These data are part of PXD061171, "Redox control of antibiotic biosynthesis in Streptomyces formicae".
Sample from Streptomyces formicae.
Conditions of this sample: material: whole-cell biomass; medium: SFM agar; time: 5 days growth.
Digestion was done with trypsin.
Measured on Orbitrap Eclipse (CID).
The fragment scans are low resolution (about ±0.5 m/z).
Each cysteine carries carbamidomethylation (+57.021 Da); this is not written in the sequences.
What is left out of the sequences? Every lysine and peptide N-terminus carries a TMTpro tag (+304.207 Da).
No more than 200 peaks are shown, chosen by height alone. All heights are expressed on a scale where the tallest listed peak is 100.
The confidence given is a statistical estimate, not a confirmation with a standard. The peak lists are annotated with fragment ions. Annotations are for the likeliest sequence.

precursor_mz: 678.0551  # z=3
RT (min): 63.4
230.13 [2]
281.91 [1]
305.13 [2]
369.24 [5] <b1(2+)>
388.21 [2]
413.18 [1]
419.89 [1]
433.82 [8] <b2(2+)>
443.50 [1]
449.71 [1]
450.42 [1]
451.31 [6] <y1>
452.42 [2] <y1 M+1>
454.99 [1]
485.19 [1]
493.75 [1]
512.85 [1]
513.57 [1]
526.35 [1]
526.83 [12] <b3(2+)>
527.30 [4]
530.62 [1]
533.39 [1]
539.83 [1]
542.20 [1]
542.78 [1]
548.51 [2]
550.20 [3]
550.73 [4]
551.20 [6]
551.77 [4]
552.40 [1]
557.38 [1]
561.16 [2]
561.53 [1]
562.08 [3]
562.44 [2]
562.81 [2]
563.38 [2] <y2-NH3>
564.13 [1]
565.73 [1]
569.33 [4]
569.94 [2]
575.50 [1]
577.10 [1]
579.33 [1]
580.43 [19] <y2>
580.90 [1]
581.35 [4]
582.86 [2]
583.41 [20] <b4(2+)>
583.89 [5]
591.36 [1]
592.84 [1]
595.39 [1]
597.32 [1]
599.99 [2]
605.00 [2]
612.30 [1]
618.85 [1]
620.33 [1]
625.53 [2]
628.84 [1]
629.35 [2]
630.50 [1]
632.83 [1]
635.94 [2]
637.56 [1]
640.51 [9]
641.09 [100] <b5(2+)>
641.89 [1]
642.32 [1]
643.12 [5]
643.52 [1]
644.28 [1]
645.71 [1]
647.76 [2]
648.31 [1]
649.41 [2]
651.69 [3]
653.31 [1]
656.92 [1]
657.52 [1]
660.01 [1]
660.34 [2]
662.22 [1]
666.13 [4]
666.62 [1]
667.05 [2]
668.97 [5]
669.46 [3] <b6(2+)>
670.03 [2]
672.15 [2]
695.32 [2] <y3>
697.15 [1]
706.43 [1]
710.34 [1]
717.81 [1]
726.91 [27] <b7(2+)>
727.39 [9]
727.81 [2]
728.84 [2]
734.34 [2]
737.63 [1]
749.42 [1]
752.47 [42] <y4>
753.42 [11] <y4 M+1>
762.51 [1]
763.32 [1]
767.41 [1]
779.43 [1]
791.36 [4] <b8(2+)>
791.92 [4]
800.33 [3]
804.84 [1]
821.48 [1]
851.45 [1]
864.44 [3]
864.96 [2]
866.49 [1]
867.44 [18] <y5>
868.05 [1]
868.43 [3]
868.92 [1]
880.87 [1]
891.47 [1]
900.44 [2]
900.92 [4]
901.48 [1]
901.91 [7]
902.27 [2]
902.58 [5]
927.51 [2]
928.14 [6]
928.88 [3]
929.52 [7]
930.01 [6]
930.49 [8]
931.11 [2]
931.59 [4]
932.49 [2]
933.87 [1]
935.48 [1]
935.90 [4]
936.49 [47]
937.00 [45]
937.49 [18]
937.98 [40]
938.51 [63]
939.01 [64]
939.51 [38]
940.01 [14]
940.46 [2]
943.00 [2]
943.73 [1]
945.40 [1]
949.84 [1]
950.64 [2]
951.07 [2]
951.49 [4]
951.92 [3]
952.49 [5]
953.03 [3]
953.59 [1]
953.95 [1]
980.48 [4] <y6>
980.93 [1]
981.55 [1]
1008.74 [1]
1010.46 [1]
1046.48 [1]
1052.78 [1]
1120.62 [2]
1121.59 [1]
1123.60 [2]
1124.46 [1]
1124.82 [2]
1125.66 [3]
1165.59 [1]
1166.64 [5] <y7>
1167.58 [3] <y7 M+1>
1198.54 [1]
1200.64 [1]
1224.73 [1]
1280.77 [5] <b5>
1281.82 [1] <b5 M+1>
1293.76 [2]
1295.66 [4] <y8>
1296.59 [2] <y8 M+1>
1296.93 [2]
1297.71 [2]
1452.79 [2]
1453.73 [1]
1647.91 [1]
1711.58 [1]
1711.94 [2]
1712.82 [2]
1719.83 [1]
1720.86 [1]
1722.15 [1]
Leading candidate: KEWIDGDEK
Reliability: 0.99
Competing matches: nothing close
PTMs: only the fixed ones
Molecular formula: C73[13C]21H149N15[15N]6O27
Theoretical neutral mass: 2031.1458 Da
Precursor error: -1.2 ppm
From protein: Probable adenylyltransferase/sulfurtransferase MoeZ (KY5_5290, A0A291QFH4)
Position in protein: 295-303
Taxon: Streptomyces formicae
Observed mass: 2031.143 Da